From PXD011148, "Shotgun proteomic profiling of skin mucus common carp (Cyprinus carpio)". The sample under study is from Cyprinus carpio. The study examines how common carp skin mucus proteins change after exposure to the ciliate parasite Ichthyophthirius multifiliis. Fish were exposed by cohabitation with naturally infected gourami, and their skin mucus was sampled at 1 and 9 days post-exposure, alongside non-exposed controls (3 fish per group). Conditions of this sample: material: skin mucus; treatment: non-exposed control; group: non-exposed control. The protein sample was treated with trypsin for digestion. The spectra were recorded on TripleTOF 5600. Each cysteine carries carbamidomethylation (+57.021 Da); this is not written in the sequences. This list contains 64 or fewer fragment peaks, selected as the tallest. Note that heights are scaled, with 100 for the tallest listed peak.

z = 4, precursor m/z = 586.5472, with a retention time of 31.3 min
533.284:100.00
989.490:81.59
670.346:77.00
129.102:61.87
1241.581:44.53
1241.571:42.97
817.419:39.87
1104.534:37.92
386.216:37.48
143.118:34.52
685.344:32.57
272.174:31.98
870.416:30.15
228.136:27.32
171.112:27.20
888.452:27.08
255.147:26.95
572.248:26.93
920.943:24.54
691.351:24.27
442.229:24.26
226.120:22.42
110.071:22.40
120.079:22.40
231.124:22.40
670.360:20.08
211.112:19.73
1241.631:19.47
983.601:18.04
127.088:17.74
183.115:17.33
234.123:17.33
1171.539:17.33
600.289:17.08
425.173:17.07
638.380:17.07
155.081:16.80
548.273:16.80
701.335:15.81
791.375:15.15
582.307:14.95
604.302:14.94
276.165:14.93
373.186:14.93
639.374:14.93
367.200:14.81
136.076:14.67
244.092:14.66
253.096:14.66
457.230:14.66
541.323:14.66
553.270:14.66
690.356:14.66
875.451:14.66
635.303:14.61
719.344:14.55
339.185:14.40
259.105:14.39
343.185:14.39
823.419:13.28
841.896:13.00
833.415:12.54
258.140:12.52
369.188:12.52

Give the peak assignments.
y2 +PR (272.17); y3 +N (386.22); y4 +F (533.28); y5 +H (670.35); y6 +F (817.42); y7 +A (888.45); y8 +T (989.49); y9 +D (1104.53); y10 +H (1241.58); y11 2+ +K (685.34); y11 3+ (457.23); y14 2+ +PTD (841.90); y15 2+ +G (870.42); y16 2+ +T (920.94); b2 +IN (228.14); b16 3+ (604.30); b18 3+ +FN (691.35); y2-NH3 (255.15); y3-NH3 (369.19); b2-NH3 (211.11); int(GP-CO) (127.09); int(GP) (155.08); int(HD) (253.10); int(PTDK) (442.23); immonium H (110.07); immonium F (120.08)

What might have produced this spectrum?
INFKTGPTDKHDTAFHFNPR, near certain, 99%

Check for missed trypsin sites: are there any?
The chain stayed uncut after K4 and K10, which makes 2.

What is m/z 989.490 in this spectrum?
The ion at m/z 989.490 is y8, corresponding to the last 8 residues (TAFHFNPR), charge 1+.